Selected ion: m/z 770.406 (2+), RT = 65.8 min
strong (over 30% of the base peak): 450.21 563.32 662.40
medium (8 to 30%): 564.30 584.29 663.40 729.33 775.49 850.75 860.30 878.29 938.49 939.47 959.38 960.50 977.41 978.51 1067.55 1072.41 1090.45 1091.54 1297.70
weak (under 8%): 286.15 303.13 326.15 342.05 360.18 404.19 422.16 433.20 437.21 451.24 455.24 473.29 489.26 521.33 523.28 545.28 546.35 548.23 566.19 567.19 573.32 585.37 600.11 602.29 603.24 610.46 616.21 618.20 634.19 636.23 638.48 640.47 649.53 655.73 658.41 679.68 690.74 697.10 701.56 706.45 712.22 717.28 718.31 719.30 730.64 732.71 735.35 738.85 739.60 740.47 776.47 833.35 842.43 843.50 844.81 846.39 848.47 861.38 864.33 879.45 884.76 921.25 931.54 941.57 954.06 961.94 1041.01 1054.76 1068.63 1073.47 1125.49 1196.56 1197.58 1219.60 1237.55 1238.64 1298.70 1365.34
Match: ELTEEYLVLFQR (confident)
PTMs: none
Monoisotopic mass: 1538.7981 Da
Matched intensity: 77%
Bonds covered: 9 of 11
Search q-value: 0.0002
From protein: pyruvate, phosphate dikinase (TCDM_00696, V5BBD4)
Residues whose order the peaks leave open: E1-L2, Q11-R12
Peak identities: 303.13: y2 | 326.15: b3-H2O | 433.20: y3-NH3 | 450.21: y3 | 451.24: y3 13C | 455.24: b4-H2O | 473.29: b4 | 546.35: y4-NH3 | 563.32: y4 | 564.30: y4 13C | 584.29: b5-H2O | 585.37: b5-H2O 13C | 662.40: y5 | 663.40: y5 13C | 775.49: y6 | 776.47: y6 13C | 860.30: b7-H2O | 861.38: b7-H2O 13C | 878.29: b7 | 879.45: b7 13C | 938.49: y7 | 939.47: y7 13C | 959.38: b8-H2O | 960.50: b8-H2O 13C | 977.41: b8 | 978.51: b8 13C | 1067.55: y8 | 1068.63: y8 13C | 1072.41: b9-H2O | 1073.47: b9-H2O 13C | 1090.45: b9 | 1091.54: b9 13C | 1196.56: y9 | 1197.58: y9 13C | 1237.55: b10 | 1238.64: b10 13C | 1297.70: y10 | 1298.70: y10 13C

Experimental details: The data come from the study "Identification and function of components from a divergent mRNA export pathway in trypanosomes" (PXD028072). Organism(s): Trypanosoma cruzi Dm28c. Affinity-purified proteins were run into 4–12% NuPAGE gel, silver-stained, excised and digested in-gel with trypsin; peptides were analysed by nano LC-MS/MS on C18 with an Orbitrap (data-dependent CID). Sample conditions: strain: Dm28c; genotype: wild type. Peptides were generated by digestion with trypsin. Data acquired on LTQ Orbitrap XL ETD. Expect fragment mass errors of up to 0.5 m/z.